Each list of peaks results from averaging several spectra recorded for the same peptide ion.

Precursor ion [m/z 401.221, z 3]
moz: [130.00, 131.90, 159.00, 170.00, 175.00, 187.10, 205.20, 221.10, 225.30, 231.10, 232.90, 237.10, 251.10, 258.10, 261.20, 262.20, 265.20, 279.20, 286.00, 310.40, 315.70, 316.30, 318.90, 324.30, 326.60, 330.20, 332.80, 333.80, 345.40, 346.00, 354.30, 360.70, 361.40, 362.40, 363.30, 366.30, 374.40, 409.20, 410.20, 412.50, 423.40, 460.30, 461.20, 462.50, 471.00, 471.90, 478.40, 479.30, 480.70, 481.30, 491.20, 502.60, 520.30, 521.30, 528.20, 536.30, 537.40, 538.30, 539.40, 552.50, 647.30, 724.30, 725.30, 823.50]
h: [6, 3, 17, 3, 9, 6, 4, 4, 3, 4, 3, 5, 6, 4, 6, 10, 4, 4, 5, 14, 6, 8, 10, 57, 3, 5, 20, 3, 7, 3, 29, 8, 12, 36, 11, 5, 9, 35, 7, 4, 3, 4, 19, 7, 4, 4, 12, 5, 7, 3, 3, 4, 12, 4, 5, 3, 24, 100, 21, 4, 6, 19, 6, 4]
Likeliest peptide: KIHVWEFSR, near certain, 99%
PTMs: none
Elemental formula: C57H84N16O13
Matched intensity: 51%
Bonds covered: 8 of 8
Species: Schizosaccharomyces pombe
Fragment assignments: immonium W = 159.00 | y1 = 175.00 | y2 = 262.20 | b5 2+ = 332.80 | y5 2+ = 362.40 | y3 = 409.20 | y3 13C = 410.20 | b4-H2O = 460.30 | b4 = 478.40 | b4 13C = 479.30 | y7 2+ = 480.70 | y4-H2O = 520.30 | y4-H2O 13C = 521.30 | y8 2+ = 537.40 | y4 = 538.30 | y4 13C = 539.40 | y5 = 724.30 | y5 13C = 725.30 | y6 = 823.50

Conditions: organism=Schizosaccharomyces pombe. MS2 fragmentation method: CID. Fragment m/z values are accurate only to about 0.5.